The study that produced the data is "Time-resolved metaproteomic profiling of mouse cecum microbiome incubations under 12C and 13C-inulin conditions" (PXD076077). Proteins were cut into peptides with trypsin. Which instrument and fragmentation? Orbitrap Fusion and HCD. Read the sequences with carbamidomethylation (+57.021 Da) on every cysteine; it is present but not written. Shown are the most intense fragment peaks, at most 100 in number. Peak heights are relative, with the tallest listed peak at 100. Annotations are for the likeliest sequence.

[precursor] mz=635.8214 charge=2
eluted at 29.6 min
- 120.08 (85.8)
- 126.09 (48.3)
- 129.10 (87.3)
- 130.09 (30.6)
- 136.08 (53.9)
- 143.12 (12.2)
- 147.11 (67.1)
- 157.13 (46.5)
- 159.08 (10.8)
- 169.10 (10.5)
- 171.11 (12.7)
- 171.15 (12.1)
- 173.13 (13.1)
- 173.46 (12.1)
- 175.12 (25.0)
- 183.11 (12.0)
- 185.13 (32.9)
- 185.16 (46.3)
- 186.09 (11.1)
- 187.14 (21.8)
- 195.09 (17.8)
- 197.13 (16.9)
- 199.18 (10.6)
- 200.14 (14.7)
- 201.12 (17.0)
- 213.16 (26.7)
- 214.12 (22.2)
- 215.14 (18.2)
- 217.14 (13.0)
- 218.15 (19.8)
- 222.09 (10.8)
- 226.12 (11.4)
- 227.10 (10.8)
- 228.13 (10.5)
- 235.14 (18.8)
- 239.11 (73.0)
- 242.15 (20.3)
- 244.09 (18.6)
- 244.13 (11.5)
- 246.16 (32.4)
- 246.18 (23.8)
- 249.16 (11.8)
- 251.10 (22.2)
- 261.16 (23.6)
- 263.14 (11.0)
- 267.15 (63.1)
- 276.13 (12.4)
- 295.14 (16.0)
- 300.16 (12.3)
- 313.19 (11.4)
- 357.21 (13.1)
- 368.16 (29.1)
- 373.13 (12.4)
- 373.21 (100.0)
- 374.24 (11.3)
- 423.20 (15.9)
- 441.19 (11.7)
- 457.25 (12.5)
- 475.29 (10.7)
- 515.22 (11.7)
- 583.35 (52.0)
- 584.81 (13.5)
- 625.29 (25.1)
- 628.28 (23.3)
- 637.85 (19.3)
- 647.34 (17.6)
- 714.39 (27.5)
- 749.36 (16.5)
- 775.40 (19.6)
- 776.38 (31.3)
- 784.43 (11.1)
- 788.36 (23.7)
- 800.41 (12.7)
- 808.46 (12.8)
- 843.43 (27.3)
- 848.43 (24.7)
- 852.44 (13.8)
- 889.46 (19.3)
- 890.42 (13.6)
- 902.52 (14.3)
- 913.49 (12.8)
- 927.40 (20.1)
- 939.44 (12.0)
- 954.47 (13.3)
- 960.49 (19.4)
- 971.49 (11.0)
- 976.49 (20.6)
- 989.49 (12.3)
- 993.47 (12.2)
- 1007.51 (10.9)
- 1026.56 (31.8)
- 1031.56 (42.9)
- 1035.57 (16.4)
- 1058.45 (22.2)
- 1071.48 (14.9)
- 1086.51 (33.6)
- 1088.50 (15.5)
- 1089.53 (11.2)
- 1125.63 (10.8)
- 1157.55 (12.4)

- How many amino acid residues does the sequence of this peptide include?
  11 residues in total.

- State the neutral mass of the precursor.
  1269.628 Da = 2 × (m/z − 1.00728).

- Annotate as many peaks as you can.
  y1 = 147.11; y3 = 373.21; y5 = 583.35; y6 = 714.39; y7 = 843.43; y8 = 971.49; y9 = 1086.51; y10 = 1157.55; b2 = 185.13; b3 = 300.16; y1-H2O = 129.10; y1-NH3 = 130.09; y8-NH3 = 954.47; a2 = 157.13; int. DQE = 373.13

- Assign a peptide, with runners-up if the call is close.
  LADQEMPLPEK 99%

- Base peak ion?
  The ion y3 gives the peak at m/z 373.21; it corresponds to the last 3 residues (PEK), charge 1+.

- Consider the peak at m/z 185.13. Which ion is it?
  Assignment for m/z 185.13: b2, i.e. the first 2 residues (LA), charge 1+.